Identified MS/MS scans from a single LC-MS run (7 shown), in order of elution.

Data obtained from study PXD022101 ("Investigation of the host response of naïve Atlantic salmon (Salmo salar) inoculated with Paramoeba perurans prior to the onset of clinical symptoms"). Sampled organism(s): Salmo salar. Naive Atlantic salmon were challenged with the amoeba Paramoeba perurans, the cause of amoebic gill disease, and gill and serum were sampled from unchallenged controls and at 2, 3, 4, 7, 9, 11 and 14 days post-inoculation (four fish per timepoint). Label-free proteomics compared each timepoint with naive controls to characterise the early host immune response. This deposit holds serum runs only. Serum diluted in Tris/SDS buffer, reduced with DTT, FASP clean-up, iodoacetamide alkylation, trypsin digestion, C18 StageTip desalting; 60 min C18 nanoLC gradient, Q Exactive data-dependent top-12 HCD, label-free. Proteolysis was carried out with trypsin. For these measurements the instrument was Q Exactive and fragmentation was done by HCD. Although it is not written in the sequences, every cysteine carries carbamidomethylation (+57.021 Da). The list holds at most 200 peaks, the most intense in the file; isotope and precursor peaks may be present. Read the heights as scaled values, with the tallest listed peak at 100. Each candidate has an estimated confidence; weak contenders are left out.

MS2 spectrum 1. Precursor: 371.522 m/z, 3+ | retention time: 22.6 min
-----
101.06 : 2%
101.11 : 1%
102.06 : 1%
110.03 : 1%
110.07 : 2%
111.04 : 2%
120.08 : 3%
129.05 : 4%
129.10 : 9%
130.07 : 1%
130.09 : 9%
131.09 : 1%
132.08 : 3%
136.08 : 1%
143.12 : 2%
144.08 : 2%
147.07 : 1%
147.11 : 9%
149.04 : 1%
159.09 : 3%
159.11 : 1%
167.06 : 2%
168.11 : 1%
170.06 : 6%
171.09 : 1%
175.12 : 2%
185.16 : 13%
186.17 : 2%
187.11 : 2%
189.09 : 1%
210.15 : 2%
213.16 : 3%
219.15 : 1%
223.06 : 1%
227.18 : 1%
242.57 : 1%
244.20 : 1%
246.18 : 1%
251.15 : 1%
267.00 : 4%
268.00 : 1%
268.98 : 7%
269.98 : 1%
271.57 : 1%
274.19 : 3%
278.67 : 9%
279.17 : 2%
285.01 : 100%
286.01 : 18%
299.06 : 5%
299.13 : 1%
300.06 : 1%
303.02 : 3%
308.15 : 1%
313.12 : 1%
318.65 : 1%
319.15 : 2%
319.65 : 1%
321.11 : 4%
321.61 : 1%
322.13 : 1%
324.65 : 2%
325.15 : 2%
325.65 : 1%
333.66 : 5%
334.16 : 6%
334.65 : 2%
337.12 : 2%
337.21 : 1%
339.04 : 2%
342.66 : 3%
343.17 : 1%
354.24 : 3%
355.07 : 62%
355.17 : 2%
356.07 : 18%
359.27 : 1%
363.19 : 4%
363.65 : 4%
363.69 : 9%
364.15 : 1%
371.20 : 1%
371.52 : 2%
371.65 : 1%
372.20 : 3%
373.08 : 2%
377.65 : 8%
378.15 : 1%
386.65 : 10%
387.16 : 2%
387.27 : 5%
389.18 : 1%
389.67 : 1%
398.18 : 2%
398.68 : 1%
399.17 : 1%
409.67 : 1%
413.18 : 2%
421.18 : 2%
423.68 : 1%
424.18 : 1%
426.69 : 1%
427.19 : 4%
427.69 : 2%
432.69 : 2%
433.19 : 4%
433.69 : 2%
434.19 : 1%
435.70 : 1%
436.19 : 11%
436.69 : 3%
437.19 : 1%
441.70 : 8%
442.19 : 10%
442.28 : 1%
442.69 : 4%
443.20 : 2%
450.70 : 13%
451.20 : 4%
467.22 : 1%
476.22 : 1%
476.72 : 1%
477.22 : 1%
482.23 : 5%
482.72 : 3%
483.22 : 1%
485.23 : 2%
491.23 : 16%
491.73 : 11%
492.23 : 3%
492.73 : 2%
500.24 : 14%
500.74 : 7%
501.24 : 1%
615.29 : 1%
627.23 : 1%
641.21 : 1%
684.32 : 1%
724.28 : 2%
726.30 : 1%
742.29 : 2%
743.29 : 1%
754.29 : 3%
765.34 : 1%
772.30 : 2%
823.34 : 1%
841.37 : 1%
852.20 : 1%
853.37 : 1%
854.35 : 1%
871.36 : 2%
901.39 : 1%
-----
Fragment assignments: 147.11 y1 +K, 246.18 y2 +V, 359.27 y3 +L, 684.32 y6 +SAE[Cation:Ca], 342.66 y6 2+, 450.70 y8 2+ +SE, 500.24 y9 2+ +V, 213.16 b2 +LV, 754.29 b7, 129.10 y1-H2O, 130.09 y1-NH3, 333.66 y6-H2O 2+, 334.16 y6-NH3 2+, 398.18 y7-H2O 2+, 441.70 y8-H2O 2+, 442.19 y8-NH3 2+, 491.23 y9-H2O 2+, 185.16 a2, 726.30 a7, 371.52 p 3+, 101.11 K immonium, 102.06 E immonium, 131.09 y1-NH3 13C, 186.17 a2 13C, 343.17 y6 2+ 13C, 442.69 y8-NH3 2+ 13C, 443.20 y8-NH3 2+ 13C2, 451.20 y8 2+ 13C, 491.73 y9-H2O 2+ 13C, 492.23 y9-H2O 2+ 13C2, 492.73 y9-H2O 2+ 13C3, 500.74 y9 2+ 13C, 501.24 y9 2+ 13C2
Suggested sequence: LVSESAELVK with a calcium ion in place of two protons (+37.947 Da); the site is not settled
How sure: strong, 90%
Alternatives: none

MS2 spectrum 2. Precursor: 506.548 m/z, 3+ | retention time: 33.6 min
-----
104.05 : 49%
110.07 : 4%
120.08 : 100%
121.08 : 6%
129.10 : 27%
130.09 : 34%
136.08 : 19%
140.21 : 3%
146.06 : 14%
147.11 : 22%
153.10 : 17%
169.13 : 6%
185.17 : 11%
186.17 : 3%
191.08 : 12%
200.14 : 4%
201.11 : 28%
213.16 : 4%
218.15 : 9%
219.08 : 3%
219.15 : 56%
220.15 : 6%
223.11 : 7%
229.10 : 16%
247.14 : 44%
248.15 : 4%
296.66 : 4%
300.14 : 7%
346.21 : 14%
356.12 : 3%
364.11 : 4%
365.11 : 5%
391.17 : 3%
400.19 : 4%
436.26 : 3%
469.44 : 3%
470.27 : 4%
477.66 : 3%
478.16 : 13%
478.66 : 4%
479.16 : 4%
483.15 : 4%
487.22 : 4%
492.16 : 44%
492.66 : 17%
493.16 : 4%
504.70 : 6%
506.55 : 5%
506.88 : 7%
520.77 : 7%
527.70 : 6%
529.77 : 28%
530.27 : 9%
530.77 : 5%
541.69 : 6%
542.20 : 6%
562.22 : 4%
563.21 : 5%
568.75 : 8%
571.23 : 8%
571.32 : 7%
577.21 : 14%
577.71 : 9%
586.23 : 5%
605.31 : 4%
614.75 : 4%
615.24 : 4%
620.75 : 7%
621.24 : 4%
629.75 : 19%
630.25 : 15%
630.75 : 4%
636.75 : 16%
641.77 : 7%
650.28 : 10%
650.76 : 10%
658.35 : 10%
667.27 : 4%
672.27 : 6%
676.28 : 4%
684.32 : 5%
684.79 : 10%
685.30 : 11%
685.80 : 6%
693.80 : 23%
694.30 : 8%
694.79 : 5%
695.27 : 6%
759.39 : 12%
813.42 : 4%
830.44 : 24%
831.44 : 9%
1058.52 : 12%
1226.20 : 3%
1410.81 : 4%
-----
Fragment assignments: 147.11 y1 +K, 218.15 y2 +A, 436.26 y4 +AF, 400.19 y7 2+ +PE[Cation:Ca]V, 487.22 y9 2+ +SS, 568.75 y10 2+ +Y, 650.28 y11 2+ +Y, 693.80 y12 2+ +S, 219.08 b2 +MS, 129.10 y1-H2O, 130.09 y1-NH3, 200.14 y2-H2O, 685.30 y6-NH3, 641.77 y11-NH3 2+, 684.79 y12-H2O 2+, 191.08 a2, 506.55 p 3+, 104.05 M immonium, 120.08 F immonium, 136.08 Y immonium, 121.08 F immonium 13C, 506.88 p 3+ 13C, 694.30 y12 2+ 13C, 694.79 y12 2+ 13C2
Suggested sequence: MSYYSSPEVAFAK, carrying a calcium ion in place of two protons (+37.947 Da) at an undetermined site
How sure: strong, 90%
Alternatives: none

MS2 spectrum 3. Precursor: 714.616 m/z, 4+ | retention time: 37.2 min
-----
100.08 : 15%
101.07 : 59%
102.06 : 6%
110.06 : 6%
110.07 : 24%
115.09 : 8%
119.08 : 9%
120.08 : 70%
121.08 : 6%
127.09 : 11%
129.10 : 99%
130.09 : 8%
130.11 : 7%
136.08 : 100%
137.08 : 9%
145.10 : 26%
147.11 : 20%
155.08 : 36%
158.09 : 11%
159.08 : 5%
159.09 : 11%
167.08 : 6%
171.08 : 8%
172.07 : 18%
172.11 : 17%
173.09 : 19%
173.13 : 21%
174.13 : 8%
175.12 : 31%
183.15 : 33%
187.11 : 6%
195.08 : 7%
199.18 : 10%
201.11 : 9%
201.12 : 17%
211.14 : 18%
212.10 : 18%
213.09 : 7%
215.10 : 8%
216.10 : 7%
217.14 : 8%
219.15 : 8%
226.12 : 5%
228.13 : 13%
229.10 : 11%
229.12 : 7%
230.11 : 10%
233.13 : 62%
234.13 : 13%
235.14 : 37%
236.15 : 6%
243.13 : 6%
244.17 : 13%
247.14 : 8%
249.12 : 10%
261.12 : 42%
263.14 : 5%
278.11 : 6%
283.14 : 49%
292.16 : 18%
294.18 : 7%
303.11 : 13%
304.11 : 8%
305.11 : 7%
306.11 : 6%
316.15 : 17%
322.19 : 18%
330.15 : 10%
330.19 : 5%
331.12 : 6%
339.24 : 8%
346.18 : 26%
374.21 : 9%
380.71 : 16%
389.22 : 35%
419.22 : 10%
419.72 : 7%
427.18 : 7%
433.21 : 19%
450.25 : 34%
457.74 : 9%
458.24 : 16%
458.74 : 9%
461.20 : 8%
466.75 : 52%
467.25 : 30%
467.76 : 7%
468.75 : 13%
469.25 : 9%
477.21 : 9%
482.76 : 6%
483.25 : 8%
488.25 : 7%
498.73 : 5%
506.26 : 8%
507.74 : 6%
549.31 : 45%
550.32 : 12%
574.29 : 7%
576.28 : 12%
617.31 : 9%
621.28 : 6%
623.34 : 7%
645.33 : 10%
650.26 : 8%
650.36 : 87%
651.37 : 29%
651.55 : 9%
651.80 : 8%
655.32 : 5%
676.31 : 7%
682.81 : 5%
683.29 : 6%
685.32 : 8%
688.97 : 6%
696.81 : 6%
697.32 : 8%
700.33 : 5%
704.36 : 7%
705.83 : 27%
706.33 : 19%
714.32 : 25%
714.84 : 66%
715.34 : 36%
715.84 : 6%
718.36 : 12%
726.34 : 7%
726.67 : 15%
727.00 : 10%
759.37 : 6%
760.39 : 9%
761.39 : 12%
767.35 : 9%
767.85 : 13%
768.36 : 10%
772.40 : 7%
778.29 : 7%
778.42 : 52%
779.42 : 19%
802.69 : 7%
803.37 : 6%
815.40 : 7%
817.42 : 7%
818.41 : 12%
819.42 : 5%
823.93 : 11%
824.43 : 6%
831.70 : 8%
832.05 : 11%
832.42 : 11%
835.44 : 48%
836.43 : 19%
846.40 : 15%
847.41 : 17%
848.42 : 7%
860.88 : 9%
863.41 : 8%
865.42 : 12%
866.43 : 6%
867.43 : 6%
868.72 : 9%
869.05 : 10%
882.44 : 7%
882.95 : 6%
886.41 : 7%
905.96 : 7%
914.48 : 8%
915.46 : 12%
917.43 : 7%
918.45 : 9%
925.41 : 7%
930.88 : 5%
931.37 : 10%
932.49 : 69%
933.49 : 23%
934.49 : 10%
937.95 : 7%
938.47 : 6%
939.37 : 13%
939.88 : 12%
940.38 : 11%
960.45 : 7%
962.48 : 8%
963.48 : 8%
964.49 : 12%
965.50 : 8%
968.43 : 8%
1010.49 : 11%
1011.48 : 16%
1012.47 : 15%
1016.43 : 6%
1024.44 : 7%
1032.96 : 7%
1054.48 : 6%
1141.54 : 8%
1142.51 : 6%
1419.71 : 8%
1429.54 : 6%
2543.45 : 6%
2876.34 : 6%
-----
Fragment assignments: 175.12 y1 +R, 322.19 y2 +F, 450.25 y3 +Q, 549.31 y4 +V, 650.36 y5 +T, 778.42 y6 +Q, 835.44 y7 +G, 932.49 y8 +P, 466.75 y8 2+, 1419.71 y12, 261.12 b2 +PY, 389.22 b3 +K, 617.31 b5 +PM, 718.36 b6 +T, 865.42 b7 +F, 433.21 b7 2+, 964.49 b8 +V, 482.76 b8 2+, 823.93 b14 2+, 962.48 b16 2+ +YN, 158.09 y1-NH3, 760.39 y6-H2O, 761.39 y6-NH3, 380.71 y6-H2O 2+, 817.42 y7-H2O, 818.41 y7-NH3, 914.48 y8-H2O, 915.46 y8-NH3, 457.74 y8-H2O 2+, 458.24 y8-NH3 2+, 937.95 y16-NH3 2+, 847.41 b7-H2O, 233.13 a2, 127.09 internal PG-CO, 155.08 internal PG, 173.13 internal TV-CO, 183.15 internal PI-CO, 201.11 internal PM-CO, 201.12 internal TV, 211.14 internal PI, 212.10 internal NP, 219.15 internal FV-CO, 228.13 internal VQ, 229.10 internal PM, 230.11 internal QT, 247.14 internal FV, 249.12 internal TF, 278.11 internal YN, 283.14 internal PGQ, 292.16 internal YK, 330.15 internal PMT, 339.24 internal KPI, 374.21 internal PIY, 477.21 internal PMTF, 483.25 internal PGQTV, 488.25 internal PIYN, 576.28 internal PMTFV, 101.07 Q immonium, 120.08 F immonium, 136.08 Y immonium, 121.08 F immonium 13C, 137.08 Y immonium 13C, 458.74 y8-NH3 2+ 13C, 467.25 y8 2+ 13C, 467.76 y8 2+ 13C2, 550.32 y4 13C, 651.37 y5 13C, 779.42 y6 13C, 819.42 y7-NH3 13C, 824.43 b14 2+ 13C, 848.42 b7-H2O 13C, 866.43 b7 13C, 867.43 b7 13C2, 933.49 y8 13C, 934.49 y8 13C2, 965.50 b8 13C
Suggested sequence: PYKPMTFVQTDKPIYNPGQTVQFR
How sure: very strong, 99%
Alternatives: none

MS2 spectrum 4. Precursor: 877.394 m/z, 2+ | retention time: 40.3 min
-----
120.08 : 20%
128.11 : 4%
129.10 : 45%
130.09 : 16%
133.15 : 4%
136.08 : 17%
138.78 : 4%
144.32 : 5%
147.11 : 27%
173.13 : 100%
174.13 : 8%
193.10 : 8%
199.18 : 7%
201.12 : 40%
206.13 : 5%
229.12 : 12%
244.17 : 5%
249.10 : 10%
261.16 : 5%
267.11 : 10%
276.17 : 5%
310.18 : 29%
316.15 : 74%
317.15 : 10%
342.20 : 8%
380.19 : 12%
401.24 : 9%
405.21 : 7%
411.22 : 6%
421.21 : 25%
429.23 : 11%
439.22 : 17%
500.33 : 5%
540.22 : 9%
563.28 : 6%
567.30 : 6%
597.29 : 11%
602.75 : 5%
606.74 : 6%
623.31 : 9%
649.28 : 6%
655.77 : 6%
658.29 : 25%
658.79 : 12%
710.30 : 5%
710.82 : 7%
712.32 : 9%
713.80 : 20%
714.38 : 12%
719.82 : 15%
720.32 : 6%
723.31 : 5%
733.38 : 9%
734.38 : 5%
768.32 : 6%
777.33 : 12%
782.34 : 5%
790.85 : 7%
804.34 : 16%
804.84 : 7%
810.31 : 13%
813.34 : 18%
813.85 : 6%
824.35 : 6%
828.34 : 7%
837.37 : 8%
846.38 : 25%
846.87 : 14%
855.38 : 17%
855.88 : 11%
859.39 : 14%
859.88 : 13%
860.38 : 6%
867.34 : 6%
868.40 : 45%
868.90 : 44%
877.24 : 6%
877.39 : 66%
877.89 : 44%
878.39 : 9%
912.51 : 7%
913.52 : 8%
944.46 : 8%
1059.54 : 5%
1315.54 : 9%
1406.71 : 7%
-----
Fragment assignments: 147.11 y1 +K, 310.18 y2 +Y, 439.22 y3 +E, 567.30 y4 +K, 714.38 y5 +F, 944.46 y7 +TE, 606.74 y9 2+ +D[Cation:Ca]D, 719.82 y11 2+ +LL, 777.33 y12 2+ +D, 201.12 b2 +SI, 316.15 b3 +D, 429.23 b4 +L, 810.31 b7 +LD[Cation:Ca]D, 658.29 b11 2+, 804.34 b13 2+ +EY, 129.10 y1-H2O, 130.09 y1-NH3, 421.21 y3-H2O, 710.82 y11-H2O 2+, 768.32 y12-H2O 2+, 411.22 b4-H2O, 649.28 b11-H2O 2+, 713.80 b12-H2O 2+, 173.13 a2, 868.40 p-H2O 2+, 877.39 p 2+, 229.12 internal ID, 276.17 internal FK, 342.20 internal IDL, 405.21 internal EFK, 120.08 F immonium, 136.08 Y immonium, 174.13 a2 13C, 317.15 b3 13C, 658.79 b11 2+ 13C, 720.32 y11 2+ 13C, 804.84 b13 2+ 13C, 868.90 p-H2O 2+ 13C, 877.89 p 2+ 13C, 878.39 p 2+ 13C2
Suggested sequence: SIDLLDDTEFKEYK with a calcium ion in place of two protons (+37.947 Da); the site is not settled
How sure: strong, 90%
Alternatives: none

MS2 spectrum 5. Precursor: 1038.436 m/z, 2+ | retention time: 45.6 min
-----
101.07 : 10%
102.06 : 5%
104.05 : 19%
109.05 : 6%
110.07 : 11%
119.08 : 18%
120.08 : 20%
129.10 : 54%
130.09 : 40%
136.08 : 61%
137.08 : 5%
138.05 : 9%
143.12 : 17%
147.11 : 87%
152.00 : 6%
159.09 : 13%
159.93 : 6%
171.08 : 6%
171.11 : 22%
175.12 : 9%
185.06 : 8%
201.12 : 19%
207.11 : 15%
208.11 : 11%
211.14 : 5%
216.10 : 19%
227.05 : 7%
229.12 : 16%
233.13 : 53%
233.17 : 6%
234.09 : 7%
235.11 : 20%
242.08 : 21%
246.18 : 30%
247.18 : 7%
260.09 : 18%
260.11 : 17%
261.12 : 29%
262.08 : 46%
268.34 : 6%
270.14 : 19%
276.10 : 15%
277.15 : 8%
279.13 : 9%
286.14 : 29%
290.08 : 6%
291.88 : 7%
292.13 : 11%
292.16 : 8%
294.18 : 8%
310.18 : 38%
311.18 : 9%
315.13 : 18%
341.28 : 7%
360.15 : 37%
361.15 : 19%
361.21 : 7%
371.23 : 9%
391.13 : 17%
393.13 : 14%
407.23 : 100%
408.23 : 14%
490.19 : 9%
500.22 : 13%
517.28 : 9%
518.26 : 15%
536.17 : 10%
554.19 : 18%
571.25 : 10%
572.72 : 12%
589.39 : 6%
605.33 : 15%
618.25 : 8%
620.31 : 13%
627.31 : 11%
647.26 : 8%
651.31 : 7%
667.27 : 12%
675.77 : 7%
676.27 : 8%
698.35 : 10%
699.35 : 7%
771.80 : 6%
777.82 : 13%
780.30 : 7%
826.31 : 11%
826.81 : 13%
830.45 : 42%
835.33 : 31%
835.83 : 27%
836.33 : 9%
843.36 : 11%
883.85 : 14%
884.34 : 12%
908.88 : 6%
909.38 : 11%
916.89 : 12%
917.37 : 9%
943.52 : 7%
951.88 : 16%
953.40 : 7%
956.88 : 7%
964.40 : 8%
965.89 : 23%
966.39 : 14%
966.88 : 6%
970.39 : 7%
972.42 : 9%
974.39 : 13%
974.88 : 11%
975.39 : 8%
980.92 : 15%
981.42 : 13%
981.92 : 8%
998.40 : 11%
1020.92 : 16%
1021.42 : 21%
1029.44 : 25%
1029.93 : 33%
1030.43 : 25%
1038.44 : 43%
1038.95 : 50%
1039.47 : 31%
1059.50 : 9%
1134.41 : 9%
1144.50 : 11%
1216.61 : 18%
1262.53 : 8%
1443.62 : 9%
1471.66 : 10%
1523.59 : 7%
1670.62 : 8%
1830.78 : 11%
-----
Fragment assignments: 147.11 y1 +K, 310.18 y2 +Y, 407.23 y3 +P, 698.35 y5 +YQ, 908.88 y14 2+, 980.92 y16 2+ +SG, 260.09 b3 +DSG, 391.13 b4 +M, 554.19 b5 +Y, 667.27 b6 +L, 129.10 y1-H2O, 130.09 y1-NH3, 292.16 y2-H2O, 517.28 y4-H2O, 518.26 y4-NH3, 647.26 y10-NH3 2+, 972.42 y16-NH3 2+, 185.06 b2-H2O, 242.08 b3-H2O, 536.17 b5-H2O, 1523.59 b13-H2O, 1029.44 p-H2O 2+, 276.10 internal SGM, 101.07 Q immonium, 104.05 M immonium, 120.08 F immonium, 136.08 Y immonium, 137.08 Y immonium 13C, 311.18 y2 13C, 408.23 y3 13C, 699.35 y5 13C, 909.38 y14 2+ 13C, 981.42 y16 2+ 13C, 981.92 y16 2+ 13C2, 1029.93 p-H2O 2+ 13C, 1030.43 p-H2O 2+ 13C2
Suggested sequence: DSGMYLVQPDSFYQPYK and a calcium ion in place of two protons (+37.947 Da), position not fixed by the fragments
How sure: strong, 90%
Alternatives: none

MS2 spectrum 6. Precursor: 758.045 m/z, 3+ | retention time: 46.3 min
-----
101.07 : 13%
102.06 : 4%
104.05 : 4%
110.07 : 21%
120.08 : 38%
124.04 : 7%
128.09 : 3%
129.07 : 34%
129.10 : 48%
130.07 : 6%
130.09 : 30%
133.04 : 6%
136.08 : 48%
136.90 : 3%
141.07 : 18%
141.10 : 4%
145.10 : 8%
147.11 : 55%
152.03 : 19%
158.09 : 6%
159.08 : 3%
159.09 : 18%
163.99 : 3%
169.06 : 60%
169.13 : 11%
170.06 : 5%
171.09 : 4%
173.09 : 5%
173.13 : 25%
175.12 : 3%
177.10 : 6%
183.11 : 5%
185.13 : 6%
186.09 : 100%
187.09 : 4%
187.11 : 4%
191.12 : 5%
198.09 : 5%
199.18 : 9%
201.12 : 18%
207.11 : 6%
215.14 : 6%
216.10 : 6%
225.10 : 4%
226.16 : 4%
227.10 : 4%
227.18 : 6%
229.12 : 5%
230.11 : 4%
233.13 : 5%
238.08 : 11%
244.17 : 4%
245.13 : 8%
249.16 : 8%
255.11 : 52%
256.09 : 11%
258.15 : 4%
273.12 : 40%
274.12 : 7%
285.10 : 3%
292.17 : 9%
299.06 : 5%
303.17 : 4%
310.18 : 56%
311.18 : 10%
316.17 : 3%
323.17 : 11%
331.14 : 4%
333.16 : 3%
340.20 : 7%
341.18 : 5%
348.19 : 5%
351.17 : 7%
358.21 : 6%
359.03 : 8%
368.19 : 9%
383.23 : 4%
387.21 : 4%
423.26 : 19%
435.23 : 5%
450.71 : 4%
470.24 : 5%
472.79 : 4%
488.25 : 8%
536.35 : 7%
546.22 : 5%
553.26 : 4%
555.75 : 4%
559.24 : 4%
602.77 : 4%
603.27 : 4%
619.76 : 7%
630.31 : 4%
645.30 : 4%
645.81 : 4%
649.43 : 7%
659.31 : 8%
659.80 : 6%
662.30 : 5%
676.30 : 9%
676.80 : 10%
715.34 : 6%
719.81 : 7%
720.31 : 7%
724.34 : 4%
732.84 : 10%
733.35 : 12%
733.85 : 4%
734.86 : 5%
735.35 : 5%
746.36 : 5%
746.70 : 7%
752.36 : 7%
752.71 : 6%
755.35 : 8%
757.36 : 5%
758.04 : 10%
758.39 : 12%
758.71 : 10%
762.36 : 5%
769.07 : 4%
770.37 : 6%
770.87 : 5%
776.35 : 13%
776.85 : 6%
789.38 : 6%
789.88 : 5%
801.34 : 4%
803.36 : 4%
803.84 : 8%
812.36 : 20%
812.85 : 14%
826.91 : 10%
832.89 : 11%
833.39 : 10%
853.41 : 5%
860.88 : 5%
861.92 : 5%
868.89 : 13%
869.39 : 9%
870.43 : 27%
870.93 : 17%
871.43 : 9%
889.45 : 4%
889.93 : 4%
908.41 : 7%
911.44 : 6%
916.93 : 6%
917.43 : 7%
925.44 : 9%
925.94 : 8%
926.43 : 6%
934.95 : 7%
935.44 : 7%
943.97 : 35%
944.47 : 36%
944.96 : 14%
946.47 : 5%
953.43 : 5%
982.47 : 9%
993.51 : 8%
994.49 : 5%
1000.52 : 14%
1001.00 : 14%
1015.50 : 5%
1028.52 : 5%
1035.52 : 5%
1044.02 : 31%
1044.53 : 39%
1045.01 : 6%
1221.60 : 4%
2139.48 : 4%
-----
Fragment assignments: 147.11 y1 +K, 310.18 y2 +Y, 423.26 y3 +L, 536.35 y4 +L, 649.43 y5 +L, 1015.50 y8 +D[Cation:Na]ND, 734.86 y12 2+, 770.37 y13 2+ +A, 826.91 y14 2+ +L, 870.43 y15 2+ +S, 943.97 y16 2+ +F, 1000.52 y17 2+ +L, 1044.02 y18 2+ +S, 186.09 b2 +GQ, 273.12 b3 +S, 812.36 b15 2+, 868.89 b16 2+ +L, 925.44 b17 2+ +L, 129.10 y1-H2O, 130.09 y1-NH3, 292.17 y2-H2O, 861.92 y15-NH3 2+, 1035.52 y18-NH3 2+, 169.06 b2-NH3, 255.11 b3-H2O, 256.09 b3-NH3, 368.19 b4-H2O, 803.84 b15-NH3 2+, 916.93 b17-NH3 2+, 158.09 a2, 752.36 p-NH3 3+, 145.10 internal AT-CO, 173.09 internal AT, 173.13 internal SL-CO, 183.11 internal SL-H2O, 185.13 internal LA, 198.09 internal QS-H2O, 199.18 internal LL-CO, 201.12 internal SL, 216.10 internal QS, 225.10 internal SH, 227.18 internal LL, 229.12 internal DL, 230.11 internal TQ, 348.19 internal SLF, 101.07 Q immonium, 110.07 H immonium, 120.08 F immonium, 136.08 Y immonium, 170.06 b2-NH3 13C, 187.09 b2 13C, 274.12 b3 13C, 311.18 y2 13C, 869.39 b16 2+ 13C, 870.93 y15 2+ 13C, 871.43 y15 2+ 13C2, 917.43 b17-NH3 2+ 13C, 925.94 b17 2+ 13C, 944.47 y16 2+ 13C, 1044.53 y18 2+ 13C
Suggested sequence: GQSLFSLATQSHDNDLLLYK + a sodium ion in place of a proton (+21.982 Da) (site open)
How sure: strong, 90%
Alternatives: none

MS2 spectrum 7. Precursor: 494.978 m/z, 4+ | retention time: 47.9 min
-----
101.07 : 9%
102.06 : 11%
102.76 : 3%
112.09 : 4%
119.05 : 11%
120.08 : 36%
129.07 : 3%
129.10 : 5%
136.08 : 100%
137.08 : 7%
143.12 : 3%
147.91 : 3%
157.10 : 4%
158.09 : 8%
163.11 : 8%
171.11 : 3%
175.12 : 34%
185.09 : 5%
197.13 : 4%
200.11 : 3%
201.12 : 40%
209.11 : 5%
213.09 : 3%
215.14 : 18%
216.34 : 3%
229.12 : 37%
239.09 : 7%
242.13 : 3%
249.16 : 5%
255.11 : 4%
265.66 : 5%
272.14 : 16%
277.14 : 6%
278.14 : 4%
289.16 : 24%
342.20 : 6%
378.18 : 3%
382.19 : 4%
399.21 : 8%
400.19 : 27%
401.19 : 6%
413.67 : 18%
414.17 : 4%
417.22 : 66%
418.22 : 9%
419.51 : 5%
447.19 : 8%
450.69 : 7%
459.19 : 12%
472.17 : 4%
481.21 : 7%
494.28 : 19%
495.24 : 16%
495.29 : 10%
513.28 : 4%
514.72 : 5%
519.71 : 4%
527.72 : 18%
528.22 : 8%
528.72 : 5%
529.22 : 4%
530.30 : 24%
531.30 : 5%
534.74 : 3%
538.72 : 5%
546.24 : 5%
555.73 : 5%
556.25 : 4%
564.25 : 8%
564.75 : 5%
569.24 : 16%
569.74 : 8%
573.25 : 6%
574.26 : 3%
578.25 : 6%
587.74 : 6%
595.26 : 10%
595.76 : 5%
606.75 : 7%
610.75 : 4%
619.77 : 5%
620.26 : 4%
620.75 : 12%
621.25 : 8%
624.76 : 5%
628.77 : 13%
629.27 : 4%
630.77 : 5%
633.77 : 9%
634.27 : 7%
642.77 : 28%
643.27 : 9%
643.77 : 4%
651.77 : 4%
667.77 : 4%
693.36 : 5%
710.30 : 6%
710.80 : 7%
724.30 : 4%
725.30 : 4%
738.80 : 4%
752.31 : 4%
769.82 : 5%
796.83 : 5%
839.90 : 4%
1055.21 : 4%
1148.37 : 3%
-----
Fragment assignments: 175.12 y1 +R, 289.16 y2 +N, 417.22 y3 +Q, 209.11 y3 2+, 530.30 y4 +L, 265.66 y4 2+, 693.36 y5 +Y, 538.72 y8 2+ +D[Cation:Ca]TE, 595.26 y9 2+ +I, 769.82 y12 2+ +SFD, 229.12 b2 +VE, 342.20 b3 +I, 158.09 y1-NH3, 272.14 y2-NH3, 399.21 y3-H2O, 400.19 y3-NH3, 513.28 y4-NH3, 201.12 a2, 157.10 internal PS-CO, 185.09 internal PS, 447.19 internal PSFD, 101.07 Q immonium, 102.06 E immonium, 112.09 R-NH3 immonium, 120.08 F immonium, 136.08 Y immonium, 137.08 Y immonium 13C, 401.19 y3-NH3 13C, 418.22 y3 13C, 531.30 y4 13C, 595.76 y9 2+ 13C
Suggested sequence: VEIPSFDIDTEYLQNR and a calcium ion in place of two protons (+37.947 Da), position not fixed by the fragments
How sure: strong, 90%
Alternatives: none